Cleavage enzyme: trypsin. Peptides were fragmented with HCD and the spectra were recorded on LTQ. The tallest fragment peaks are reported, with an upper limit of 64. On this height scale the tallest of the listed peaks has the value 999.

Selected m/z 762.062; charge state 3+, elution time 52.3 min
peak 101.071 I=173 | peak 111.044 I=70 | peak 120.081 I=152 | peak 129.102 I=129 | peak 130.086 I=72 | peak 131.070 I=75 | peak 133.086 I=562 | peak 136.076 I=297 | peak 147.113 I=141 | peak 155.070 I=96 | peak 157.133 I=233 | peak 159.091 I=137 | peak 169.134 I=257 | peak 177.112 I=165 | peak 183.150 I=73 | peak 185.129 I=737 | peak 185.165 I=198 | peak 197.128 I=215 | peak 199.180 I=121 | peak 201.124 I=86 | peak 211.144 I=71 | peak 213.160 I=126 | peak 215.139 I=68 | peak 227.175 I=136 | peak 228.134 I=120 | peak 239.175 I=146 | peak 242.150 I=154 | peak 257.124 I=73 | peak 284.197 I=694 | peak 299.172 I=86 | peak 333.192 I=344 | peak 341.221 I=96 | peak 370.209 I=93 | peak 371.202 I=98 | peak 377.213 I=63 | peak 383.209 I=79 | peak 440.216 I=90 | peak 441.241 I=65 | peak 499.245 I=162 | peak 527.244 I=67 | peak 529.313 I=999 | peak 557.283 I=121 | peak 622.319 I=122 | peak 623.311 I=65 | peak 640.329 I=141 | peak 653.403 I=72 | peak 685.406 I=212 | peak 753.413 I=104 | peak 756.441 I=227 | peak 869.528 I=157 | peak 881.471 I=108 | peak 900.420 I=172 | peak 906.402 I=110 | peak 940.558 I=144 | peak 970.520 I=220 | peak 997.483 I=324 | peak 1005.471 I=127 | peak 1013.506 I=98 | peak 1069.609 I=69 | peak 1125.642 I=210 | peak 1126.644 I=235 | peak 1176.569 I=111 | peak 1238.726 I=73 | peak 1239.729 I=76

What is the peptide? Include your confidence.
{"PVNESIIQVQYIDEVWSHK": "confident, 99%"}

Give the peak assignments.
imm Q (101.071); y1-H2O (129.102); y1-NH3 (130.086); imm Y (136.076); y1 (147.113); imm W (159.091); a2 (169.134); b2 (197.128); internal-IQV (341.221); y3 (371.202); b4 (440.216); b5 (527.244); y4 (557.283); b6-H2O (622.319); b6 (640.329); b7 (753.413); b8 (881.471); y7 (900.420); y8 (1013.506); y9 (1176.569)

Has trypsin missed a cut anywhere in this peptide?
Zero.

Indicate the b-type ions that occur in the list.
b2, b4, b5, b6, b7 and b8.